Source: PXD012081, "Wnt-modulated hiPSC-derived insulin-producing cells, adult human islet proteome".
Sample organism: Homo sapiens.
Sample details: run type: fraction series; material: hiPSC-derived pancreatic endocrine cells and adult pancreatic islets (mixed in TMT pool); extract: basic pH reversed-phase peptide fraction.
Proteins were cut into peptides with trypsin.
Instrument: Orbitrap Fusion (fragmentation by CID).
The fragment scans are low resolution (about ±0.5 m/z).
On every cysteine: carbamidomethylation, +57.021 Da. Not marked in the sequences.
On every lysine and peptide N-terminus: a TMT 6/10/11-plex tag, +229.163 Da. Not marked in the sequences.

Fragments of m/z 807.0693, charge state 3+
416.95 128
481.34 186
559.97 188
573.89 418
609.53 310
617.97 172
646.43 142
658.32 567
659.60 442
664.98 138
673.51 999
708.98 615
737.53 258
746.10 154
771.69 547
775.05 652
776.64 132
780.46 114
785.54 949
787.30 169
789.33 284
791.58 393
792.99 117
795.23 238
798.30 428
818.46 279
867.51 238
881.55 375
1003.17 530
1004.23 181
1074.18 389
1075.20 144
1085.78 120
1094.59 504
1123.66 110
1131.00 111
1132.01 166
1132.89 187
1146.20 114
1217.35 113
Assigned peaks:
658.32	y6
818.46	y7 +C
1003.17	y9 +GQ
1074.18	y10 +A
416.95	b5 2+
481.34	b6 2+ +E
573.89	b8 2+ +GQ
1217.35	b9 +A
609.53	b9 2+
673.51	b10 2+ +Q
708.98	b11 2+ +A
737.53	b12 2+ +G
881.55	b14 2+ +QC
1094.59	b18 2+
1004.23	y9 iso1
1075.20	y10 iso1
Plausible peptides:
#1 FRGLEEGQAQAGQCPSLEGR 99%
Mods: only the fixed ones
Theoretical neutral mass: 2418.1913 Da
Precursor mass error: -2.2 ppm
Share of listed intensity explained: 49%
Bond coverage: 10 of 19
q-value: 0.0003
Precursor neutral mass: 2418.186 Da